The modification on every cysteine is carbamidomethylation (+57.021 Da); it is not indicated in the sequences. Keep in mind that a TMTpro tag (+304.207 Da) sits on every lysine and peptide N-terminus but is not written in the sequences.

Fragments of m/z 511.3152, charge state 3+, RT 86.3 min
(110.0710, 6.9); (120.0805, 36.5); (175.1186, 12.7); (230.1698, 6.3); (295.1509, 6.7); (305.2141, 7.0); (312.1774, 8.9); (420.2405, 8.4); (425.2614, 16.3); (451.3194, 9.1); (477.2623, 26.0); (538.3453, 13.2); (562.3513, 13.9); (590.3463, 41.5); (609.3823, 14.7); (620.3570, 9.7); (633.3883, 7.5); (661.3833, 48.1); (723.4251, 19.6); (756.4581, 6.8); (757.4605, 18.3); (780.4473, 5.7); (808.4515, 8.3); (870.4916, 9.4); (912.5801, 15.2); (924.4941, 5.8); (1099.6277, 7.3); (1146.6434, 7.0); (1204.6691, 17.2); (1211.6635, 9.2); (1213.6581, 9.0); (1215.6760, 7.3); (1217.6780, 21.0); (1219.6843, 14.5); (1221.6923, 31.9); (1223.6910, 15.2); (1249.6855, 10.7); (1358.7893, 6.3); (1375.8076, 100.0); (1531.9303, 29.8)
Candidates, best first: unknown
Neutral mass: 1530.924 Da

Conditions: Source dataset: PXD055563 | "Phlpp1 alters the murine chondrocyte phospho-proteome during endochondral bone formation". Sample origin: Mus musculus. Sample details: material: chondrocytes; extract: total protein (unenriched); fraction: 11. The peptides result from digestion with trypsin. MS/MS acquired on Orbitrap Fusion Lumos.